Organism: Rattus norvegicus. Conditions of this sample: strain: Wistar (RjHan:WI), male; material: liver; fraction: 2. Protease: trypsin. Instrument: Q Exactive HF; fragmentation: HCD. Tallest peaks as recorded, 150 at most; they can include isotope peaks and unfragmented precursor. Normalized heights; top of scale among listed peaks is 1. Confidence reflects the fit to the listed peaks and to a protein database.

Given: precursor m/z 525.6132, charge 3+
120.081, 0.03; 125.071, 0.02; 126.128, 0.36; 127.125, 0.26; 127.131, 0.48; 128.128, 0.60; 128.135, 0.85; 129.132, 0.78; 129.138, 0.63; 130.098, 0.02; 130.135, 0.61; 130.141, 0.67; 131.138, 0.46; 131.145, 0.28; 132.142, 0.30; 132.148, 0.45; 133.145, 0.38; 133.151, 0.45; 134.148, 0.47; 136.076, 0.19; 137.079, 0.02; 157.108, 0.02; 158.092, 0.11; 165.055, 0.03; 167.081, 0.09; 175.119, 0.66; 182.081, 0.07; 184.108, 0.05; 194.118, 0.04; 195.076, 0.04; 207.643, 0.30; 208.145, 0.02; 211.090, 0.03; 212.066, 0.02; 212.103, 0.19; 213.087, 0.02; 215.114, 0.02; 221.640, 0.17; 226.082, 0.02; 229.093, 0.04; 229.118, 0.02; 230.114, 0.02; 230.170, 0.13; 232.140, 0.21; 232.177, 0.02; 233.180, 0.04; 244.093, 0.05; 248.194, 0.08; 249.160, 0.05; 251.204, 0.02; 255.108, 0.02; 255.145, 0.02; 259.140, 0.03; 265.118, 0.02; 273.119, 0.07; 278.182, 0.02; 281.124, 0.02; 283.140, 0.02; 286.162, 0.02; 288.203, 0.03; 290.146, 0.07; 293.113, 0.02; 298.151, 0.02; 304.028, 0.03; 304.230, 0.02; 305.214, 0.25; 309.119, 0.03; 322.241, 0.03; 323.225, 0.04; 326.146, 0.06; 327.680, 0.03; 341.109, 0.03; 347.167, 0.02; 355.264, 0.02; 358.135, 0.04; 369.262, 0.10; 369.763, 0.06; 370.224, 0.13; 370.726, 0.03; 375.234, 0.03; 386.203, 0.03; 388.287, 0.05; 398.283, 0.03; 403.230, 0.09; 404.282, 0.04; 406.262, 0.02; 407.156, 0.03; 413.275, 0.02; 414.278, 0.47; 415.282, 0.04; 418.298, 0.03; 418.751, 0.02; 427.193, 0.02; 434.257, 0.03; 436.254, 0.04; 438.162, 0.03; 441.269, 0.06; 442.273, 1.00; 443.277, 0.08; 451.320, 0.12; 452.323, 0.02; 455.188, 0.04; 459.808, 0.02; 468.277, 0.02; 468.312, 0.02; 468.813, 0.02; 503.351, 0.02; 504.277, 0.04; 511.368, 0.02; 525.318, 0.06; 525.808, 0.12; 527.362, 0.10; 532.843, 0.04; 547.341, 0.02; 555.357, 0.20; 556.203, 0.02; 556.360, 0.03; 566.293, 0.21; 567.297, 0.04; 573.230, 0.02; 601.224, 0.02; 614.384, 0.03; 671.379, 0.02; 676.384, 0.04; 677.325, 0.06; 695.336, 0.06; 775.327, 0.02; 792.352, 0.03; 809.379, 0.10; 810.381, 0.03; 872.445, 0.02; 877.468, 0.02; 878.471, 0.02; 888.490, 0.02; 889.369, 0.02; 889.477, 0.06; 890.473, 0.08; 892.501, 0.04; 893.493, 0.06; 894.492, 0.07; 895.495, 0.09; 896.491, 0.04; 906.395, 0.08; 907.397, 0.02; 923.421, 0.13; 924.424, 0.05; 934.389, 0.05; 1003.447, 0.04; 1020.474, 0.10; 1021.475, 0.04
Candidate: (tmtpro)-HLPNNEYIDR
How sure: high
Mods: a TMTpro tag on the N-terminus | Elemental formula: C63[13C]7H108N18[15N]2O21 | Calculated mass: 1573.8173 Da | Share of listed intensity explained: 78% | Bonds covered: 9 of 9 | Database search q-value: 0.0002 | Taxon: Rattus norvegicus | Observed mass: 1573.818 Da
Identified fragments:
126.128 reporter
127.125 reporter
127.131 reporter
128.128 reporter
128.135 reporter
129.132 reporter
129.138 reporter
130.135 reporter
130.141 reporter
131.138 reporter
131.145 reporter
132.142 reporter
132.148 reporter
133.145 reporter
133.151 reporter
134.148 reporter
136.076 imm(Y)
137.079 imm(Y) 13C
157.108 y1-H2O
158.092 y1-NH3
175.119 y1
184.108 int. PN-CO
212.103 int. PN
221.640 b1++
226.082 int. NE-H2O
229.093 int. NN
229.118 int. ID
244.093 int. NE
265.118 int. EY-CO
273.119 y2-NH3
278.182 b2++
290.146 y2
293.113 int. EY
305.214 whole tag
326.146 int. PNN
358.135 int. NNE
386.203 y3-NH3
403.230 y3
407.156 int. NEY
414.278 a1
415.282 a1 13C
442.273 b1
443.277 b1 13C
455.188 int. PNNE
527.362 a2
555.357 b2
556.360 b2 13C
566.293 y4
567.297 y4 13C
677.325 y5-H2O
695.336 y5
792.352 y6-NH3
809.379 y6
810.381 y6 13C
906.395 y7-NH3
907.397 y7-NH3 13C
923.421 y7
924.424 y7 13C
1003.447 y8-NH3
1020.474 y8
1021.475 y8 13C